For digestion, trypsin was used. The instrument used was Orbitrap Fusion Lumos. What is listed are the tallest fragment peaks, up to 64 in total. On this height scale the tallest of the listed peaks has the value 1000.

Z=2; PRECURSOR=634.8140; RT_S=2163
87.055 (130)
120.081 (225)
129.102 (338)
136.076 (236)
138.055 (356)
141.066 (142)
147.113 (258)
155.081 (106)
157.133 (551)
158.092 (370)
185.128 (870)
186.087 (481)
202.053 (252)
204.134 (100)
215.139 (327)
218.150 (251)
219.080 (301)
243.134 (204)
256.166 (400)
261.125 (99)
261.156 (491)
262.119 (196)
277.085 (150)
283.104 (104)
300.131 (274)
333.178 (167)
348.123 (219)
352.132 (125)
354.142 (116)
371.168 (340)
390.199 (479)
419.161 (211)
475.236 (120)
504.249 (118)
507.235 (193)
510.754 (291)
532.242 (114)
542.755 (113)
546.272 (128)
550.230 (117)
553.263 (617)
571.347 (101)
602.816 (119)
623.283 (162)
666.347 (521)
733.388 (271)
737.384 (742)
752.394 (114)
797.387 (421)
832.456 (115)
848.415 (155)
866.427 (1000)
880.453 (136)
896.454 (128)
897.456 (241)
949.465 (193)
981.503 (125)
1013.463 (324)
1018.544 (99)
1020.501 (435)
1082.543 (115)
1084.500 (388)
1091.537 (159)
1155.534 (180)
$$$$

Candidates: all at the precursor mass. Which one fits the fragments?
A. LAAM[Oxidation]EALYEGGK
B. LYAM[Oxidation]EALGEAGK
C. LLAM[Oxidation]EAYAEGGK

A, LAAM[Oxidation]EALYEGGK.

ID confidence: 0.99
Explained peaks: {"y1-H2O+": 129.10, "imm(Y)": 136.08, "y1+": 147.11, "a2+": 157.13, "b2+": 185.13, "y2+": 204.13, "int(AM[Oxidation])": 219.08, "b3+": 256.17, "y3+": 261.16, "int(M[Oxidation]E)": 277.09, "int(AM[Oxidation]E)": 348.12, "y4+": 390.20, "int(AAM[Oxidation]E)": 419.16, "y9-CH4SO++": 475.24, "a5+": 504.25, "y9++": 507.24, "y10-CH4SO++": 510.75, "b5+": 532.24, "y10++": 542.76, "y5+": 553.26, "prec-CH4SO++": 602.82, "y6+": 666.35, "y7+": 737.38, "y8-H2O+": 848.42, "y8+": 866.43, "y9-CH4SO+": 949.47, "y9+": 1013.46, "y10-CH4SO+": 1020.50, "y10+": 1084.50, "y11-CH4SO+": 1091.54, "y11+": 1155.53}
Probably mixed in: NANAVGFM[Oxidation]IDAK [z=2] - b2+ 186.09, y2+ 218.15, b3+ 300.13, y3+ 333.18, b4+ 371.17, y7+ 797.39, y8+ 896.45